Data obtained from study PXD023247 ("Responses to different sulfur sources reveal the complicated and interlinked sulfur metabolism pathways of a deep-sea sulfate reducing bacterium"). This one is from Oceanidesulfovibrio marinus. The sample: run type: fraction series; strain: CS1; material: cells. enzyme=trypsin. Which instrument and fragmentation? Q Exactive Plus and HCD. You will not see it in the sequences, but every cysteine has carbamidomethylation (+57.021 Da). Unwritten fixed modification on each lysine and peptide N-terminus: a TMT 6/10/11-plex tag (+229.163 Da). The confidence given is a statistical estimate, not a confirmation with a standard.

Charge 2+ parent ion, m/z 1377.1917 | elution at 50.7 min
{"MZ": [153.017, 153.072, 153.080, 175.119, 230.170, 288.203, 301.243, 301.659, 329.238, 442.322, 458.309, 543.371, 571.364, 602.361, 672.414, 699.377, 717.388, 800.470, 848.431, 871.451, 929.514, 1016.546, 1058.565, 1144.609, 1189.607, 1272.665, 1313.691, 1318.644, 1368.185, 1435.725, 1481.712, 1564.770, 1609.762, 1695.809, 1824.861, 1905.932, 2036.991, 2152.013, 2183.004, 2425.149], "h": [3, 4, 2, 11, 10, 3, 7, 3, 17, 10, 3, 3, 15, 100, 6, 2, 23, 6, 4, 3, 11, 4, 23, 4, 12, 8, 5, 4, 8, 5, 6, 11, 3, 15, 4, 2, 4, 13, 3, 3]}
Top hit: VLETQESQQYEMPLMN[+0.9840]GSGILR (99%)
Chemical formula: C115[13C]4H194N29[15N]O40S2 | Calculated monoisotopic mass: 2752.3615 Da | Bond coverage: 18 of 21 | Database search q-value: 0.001 | Source protein: histidine kinase (DQK91_03960, A0A6P1ZL53) | Residues: 216-237 | Taxon: Oceanidesulfovibrio marinus | Measured neutral mass: 2752.369 Da | Order not fixed by the main ion series: P13-L14, G17-S18, G19-I20
What each peak is:
602.36 y6
1058.57 y10
717.39 y7
329.24 b1
1695.81 b12
571.36 b3
2152.01 b16
1189.61 y11
929.51 b6
1564.77 b11
175.12 y1
442.32 b2
230.17 whole tag
1272.67 b9
1368.19 precursor-18^2
301.24 a1
672.41 b4
1481.71 y13
800.47 b5
1435.73 b10
1318.64 y12
1016.55 b7
1144.61 b8
1824.86 y16
848.43 y8
2036.99 b15
1609.76 y14
288.20 y2
458.31 y4
2183.00 y19
2425.15 y21
543.37 a3
1905.93 b14
699.38 y7-18